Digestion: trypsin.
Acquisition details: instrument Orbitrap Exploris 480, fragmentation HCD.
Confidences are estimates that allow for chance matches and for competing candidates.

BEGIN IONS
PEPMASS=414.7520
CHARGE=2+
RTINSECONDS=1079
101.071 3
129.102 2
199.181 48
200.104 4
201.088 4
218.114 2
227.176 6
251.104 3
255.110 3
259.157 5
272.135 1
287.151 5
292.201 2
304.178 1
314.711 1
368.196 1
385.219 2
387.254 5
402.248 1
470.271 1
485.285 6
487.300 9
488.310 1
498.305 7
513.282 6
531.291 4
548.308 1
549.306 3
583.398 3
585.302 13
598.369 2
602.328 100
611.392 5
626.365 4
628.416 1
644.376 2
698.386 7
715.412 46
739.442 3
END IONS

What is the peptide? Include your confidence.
{"LIDRIQA": 0.99}

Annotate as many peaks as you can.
{"y2": 218.114, "y4": 487.300, "y5": 602.328, "y6": 715.412, "b2": 227.176, "b4": 498.305, "b5": 611.392, "b6": 739.442, "y2-18": 200.104, "y2-17": 201.088, "y4-17": 470.271, "y5-17": 585.302, "y6-17": 698.386, "a2": 199.181, "a5": 583.398, "internal-DR": 272.135, "internal-IDR": 385.219, "internal-DRIQ": 513.282, "imm. Q": 101.071}